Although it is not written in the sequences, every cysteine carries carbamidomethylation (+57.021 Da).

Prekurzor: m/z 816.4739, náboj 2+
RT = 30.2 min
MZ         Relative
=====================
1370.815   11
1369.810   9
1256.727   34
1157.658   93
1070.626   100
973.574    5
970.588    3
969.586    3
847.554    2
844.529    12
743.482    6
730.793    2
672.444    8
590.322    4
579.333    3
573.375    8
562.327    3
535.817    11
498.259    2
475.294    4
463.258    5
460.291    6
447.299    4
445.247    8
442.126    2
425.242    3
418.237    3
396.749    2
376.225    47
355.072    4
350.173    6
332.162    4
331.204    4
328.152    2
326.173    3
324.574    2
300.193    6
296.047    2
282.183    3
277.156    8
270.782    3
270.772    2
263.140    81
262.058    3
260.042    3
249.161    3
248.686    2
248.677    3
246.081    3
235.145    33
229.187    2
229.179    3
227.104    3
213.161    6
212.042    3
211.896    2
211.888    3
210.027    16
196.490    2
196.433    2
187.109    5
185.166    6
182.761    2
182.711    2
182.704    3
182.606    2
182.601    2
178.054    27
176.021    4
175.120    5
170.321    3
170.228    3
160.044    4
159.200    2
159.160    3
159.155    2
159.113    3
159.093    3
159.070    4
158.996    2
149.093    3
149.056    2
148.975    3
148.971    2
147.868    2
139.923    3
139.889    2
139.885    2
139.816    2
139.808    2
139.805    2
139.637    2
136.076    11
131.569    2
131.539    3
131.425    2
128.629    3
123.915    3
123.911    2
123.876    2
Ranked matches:
1) VYLVSPETAVITAIR (0.99)
Modified residues: none
Elemental formula: C75H126N18O22
Error: +2.4 ppm
Bonds covered: 11 of 14
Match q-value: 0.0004
Precursor neutral mass: 1630.933 Da
Order not shown by the fragments: V1-Y2, T12-I14
Annotation: y1 (175.12), y4 (460.29), y5 (573.38), y6 (672.44), y7 (743.48), y8 (844.53), y9 (973.57), y10 (1070.63), y10^2 (535.82), y11 (1157.66), y11^2 (579.33), y12 (1256.73), y13 (1369.81), b2 (263.14), b3 (376.23), b4 (475.29), b5 (562.33), a2 (235.15), a4 (447.30), internal VS-28 (159.11), internal LV-28 (185.17), internal VS (187.11), internal LV (213.16), internal PE (227.10), internal YL-28 (249.16), internal YL (277.16), internal LVS-18 (282.18), internal LVS (300.19), internal PET (328.15), internal YLVS (463.26), internal PETAV (498.26), immonium Y (136.08), y13+i (1370.82)

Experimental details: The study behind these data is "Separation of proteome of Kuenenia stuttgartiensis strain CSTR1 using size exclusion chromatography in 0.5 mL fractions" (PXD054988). The sample is from Candidatus Kuenenia stuttgartensis. Protease: trypsin. Which instrument and fragmentation? Orbitrap Fusion and HCD.